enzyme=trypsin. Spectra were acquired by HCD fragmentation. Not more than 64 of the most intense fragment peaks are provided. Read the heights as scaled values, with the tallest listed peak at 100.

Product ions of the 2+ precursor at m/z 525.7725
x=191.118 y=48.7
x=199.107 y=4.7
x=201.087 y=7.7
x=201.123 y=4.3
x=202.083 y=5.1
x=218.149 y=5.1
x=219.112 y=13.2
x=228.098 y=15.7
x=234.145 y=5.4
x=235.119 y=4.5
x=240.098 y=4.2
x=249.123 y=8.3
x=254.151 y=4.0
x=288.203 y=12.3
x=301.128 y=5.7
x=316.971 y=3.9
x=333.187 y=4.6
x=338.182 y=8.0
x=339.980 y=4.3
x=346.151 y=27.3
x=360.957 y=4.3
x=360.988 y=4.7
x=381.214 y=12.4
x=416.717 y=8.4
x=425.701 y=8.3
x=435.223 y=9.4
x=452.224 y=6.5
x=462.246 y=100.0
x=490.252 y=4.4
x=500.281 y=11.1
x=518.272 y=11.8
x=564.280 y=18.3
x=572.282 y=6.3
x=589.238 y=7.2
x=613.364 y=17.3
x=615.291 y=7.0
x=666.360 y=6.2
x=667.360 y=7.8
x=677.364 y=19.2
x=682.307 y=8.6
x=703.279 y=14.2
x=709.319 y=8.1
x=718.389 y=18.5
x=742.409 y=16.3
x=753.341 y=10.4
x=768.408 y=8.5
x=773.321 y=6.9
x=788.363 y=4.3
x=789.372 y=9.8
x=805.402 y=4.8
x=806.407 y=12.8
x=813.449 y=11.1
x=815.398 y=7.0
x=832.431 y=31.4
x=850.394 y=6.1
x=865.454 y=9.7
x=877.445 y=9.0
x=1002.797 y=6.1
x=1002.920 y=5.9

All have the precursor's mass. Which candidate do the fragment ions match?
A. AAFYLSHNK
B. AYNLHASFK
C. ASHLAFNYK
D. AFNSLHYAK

The peptide is AFNSLHYAK (D). For the b and y ions, the match counts are 1 for A, 2 for B, 1 for C and 8 for D.

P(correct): 99%
Annotated peaks: 191.118 = a_2 | 201.123 = y_2-NH3 | 218.149 = y_2 | 219.112 = b_2 | 338.182 = int(SLH) | 381.214 = y_3 | 416.717 = y_7²⁺ | 452.224 = int(NSLH) | 490.252 = y_8²⁺ | 518.272 = y_4 | 718.389 = y_6 | 832.431 = y_7
Likely interfering peptide: SSAEIEM(ox)LR [z=2] - 288.203 = y_2 | 564.280 = y_4 | 677.364 = y_5 | 806.407 = y_6 | 877.445 = y_7